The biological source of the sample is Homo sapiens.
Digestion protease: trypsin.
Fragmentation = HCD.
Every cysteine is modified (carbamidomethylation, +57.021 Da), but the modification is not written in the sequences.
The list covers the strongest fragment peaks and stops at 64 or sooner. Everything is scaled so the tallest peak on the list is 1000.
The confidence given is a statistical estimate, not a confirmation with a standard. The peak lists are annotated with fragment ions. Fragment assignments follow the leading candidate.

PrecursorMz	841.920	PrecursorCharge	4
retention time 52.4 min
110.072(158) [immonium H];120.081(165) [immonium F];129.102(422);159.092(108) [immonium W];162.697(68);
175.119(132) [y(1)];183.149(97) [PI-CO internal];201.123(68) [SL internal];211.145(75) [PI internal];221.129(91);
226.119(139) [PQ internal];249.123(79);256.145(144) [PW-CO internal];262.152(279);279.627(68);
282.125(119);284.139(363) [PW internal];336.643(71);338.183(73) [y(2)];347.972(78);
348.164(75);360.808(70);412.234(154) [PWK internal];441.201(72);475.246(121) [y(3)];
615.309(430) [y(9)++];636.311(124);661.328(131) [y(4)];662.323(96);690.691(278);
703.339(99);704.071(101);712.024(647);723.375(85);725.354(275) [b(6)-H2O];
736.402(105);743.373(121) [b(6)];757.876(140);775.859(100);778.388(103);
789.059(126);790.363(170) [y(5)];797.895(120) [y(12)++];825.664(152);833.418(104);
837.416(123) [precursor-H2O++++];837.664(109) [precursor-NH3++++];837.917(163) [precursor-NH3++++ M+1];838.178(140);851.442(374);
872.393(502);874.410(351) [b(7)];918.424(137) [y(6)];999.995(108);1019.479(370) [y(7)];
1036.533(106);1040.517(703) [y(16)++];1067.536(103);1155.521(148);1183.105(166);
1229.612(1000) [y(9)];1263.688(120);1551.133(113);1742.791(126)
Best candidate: ERQESLMPWKPQLFHLDPITQEWHYR
Match probability: 90%
Runners-up: none in contention
Cleavages seen: 12 of 25 | Protein: Oxysterol-binding protein-related protein 5 (OSBPL5, Q9H0X9) | Residues: 683-708